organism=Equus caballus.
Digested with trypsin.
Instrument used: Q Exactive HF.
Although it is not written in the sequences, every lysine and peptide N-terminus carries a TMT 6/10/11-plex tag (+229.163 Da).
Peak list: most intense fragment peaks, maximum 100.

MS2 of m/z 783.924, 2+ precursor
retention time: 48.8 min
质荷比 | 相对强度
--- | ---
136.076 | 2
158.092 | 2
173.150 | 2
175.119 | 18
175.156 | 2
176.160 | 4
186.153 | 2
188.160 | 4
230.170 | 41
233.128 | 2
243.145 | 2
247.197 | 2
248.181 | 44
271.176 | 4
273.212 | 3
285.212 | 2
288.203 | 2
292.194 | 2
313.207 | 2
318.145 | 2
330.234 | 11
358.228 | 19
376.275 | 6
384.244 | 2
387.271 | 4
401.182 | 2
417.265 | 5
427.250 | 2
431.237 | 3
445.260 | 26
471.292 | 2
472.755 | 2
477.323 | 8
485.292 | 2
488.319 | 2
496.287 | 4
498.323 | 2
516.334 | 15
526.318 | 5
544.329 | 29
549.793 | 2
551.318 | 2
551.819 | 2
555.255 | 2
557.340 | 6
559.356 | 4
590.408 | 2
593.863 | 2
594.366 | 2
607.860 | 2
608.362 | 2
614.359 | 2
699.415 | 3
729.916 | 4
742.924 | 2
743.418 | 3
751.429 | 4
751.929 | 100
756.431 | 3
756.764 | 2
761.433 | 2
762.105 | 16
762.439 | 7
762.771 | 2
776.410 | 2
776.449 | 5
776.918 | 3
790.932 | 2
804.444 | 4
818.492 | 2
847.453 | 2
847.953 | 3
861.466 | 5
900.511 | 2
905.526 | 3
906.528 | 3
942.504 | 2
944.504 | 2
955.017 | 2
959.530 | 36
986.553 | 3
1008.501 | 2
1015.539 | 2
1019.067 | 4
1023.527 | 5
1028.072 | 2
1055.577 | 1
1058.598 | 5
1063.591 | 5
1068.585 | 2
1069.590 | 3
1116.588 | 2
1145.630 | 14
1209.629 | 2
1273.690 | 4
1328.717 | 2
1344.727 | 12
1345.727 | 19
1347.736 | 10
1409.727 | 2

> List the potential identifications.
#1 QSVPYGM(+15.99)ATVIR - 99%

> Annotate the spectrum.
immonium Y at 136.076; y1-NH3 at 158.092; y1 at 175.119; whole tag at 230.170; y2-NH3 at 271.176; y2 at 288.203; int. PYG at 318.145; a1 at 330.234; b1 at 358.228; y3 at 387.271; a2 at 417.265; b2-H2O at 427.250; b2 at 445.260; y4-NH3 at 471.292; y4 at 488.319; a3 at 516.334; b3-H2O at 526.318; b3 at 544.329; y5 at 559.356; y7-CH4SO at 699.415; prec-CH4SO^2+ at 751.929; a5 at 776.449; b5 at 804.444; b6 at 861.466; b7-CH4SO at 944.504; y9-CH4SO at 959.530; b7 at 1008.501; b8-CH4SO at 1015.539; y9 at 1023.527; y10-CH4SO at 1058.598; b9-CH4SO at 1116.588; y11-CH4SO at 1145.630; y11 at 1209.629

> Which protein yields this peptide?
Junctophilin (JPH1, A0A9L0SD85), residues 145 to 156.

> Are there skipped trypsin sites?
Count: 0.

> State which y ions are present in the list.
y1, y2, y3, y4, y5, y9 and y11.